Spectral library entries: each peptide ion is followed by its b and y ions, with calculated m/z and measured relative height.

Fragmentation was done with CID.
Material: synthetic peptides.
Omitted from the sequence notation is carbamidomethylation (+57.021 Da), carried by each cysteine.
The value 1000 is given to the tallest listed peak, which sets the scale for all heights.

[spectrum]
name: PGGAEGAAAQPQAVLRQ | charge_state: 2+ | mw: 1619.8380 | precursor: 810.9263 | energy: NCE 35
1010.574: 1000 [y9]
939.537: 892 [y8]
1081.611: 811 [y10]
737.892: 676 [b16²⁺]
1209.670: 567 [y12]
682.315: 514 [b9]
611.278: 351 [b8]
412.183: 324 [b5]
705.378: 324 [y14²⁺]
733.889: 324 [y15²⁺]
416.262: 270 [y3]
515.330: 270 [y4]
1106.522: 270 [b13]
1205.591: 270 [b14]
540.241: 243 [b7]
303.178: 216 [y2]
1152.648: 216 [y11]
1035.485: 189 [b12]
1338.712: 189 [y13]
541.309: 135 [y10²⁺]
586.367: 135 [y5]
714.426: 135 [y6]
762.400: 135 [y16²⁺]
470.272: 108 [y8²⁺]
669.860: 108 [y13²⁺]
283.140: 81 [b4]
1318.675: 81 [b15]
469.204: 54 [b6]
576.828: 54 [y11²⁺]
605.339: 54 [y12²⁺]

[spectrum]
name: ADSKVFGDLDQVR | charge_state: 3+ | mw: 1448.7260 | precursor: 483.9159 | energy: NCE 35
632.338: 1000 [y11²⁺]
517.273: 720 [y4]
402.198: 420 [b4]
467.237: 260 [b9²⁺]
820.384: 210 [b8]
315.682: 200 [y5²⁺]
689.852: 180 [y12²⁺]
524.775: 150 [y9²⁺]
588.822: 120 [y10²⁺]
630.357: 120 [y5]
187.071: 110 [b2]
274.187: 110 [y2]
353.182: 100 [b7²⁺]
802.405: 100 [y7]
475.241: 90 [y8²⁺]
410.695: 80 [b8²⁺]
259.140: 70 [y4²⁺]
638.314: 70 [b12²⁺]
648.335: 60 [b6]
175.119: 50 [y1]
373.196: 50 [y6²⁺]
501.267: 40 [b5]
201.627: 30 [y3²⁺]
705.357: 30 [b7]
251.137: 20 [b5²⁺]
324.671: 20 [b6²⁺]
745.384: 20 [y6]
933.468: 20 [b9]

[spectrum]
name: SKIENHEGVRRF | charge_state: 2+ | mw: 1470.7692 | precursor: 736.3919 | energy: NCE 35
653.852: 1000 [b11²⁺]
507.765: 449 [y8²⁺]
634.378: 367 [y5]
838.405: 286 [b7]
709.363: 163 [b6]
692.876: 122 [y11²⁺]
628.828: 82 [y10²⁺]
329.218: 61 [b3]
572.304: 61 [b5]
994.495: 61 [b9]
1014.523: 61 [y8]
1150.596: 61 [b10]
458.261: 41 [b4]
575.802: 41 [b10²⁺]

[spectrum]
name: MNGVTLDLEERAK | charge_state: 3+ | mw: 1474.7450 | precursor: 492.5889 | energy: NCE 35
616.312: 1000 [b6]
672.859: 900 [y12²⁺]
537.793: 350 [y9²⁺]
487.269: 180 [y8²⁺]
373.214: 80 [y6²⁺]
246.091: 70 [b2]
629.808: 70 [b11²⁺]
587.327: 60 [y10²⁺]
665.327: 40 [b12²⁺]
374.251: 20 [y3]
430.727: 20 [y7²⁺]
632.336: 20 [y5]
303.112: 10 [b3]
503.228: 10 [b5]
731.339: 10 [b7]

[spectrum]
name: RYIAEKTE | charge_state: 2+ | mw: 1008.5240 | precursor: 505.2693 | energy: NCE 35
761.430: 1000 [b6]
431.743: 500 [b7²⁺]
249.108: 290 [y2]
633.336: 290 [b5]
433.256: 100 [b3]
377.203: 70 [y3]
427.219: 70 [y7²⁺]
148.060: 50 [y1]
577.283: 50 [y5]
320.172: 30 [b2]
690.367: 10 [y6]

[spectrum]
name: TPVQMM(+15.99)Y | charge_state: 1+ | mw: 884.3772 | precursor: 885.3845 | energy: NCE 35
557.275: 1000 [b5]
704.311: 878 [b6]
426.235: 622 [b4]
588.216: 451 [y4]
460.157: 439 [y3]
687.284: 402 [y5]
784.337: 219 [y6]
329.117: 183 [y2]
298.176: 73 [b3]

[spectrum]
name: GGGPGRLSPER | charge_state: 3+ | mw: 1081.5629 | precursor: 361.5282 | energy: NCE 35
456.257: 1000 [y8²⁺]
484.767: 769 [y9²⁺]
401.214: 554 [y3]
341.685: 539 [b8²⁺]
241.627: 139 [b6²⁺]
298.169: 139 [b7²⁺]
407.730: 123 [y7²⁺]
201.111: 108 [y3²⁺]
488.246: 92 [y4]
172.072: 77 [b3]
115.050: 46 [b2]
244.627: 31 [y4²⁺]
482.247: 31 [b6]
175.119: 15 [y1]
269.124: 15 [b4]
390.212: 15 [b9²⁺]
682.363: 15 [b8]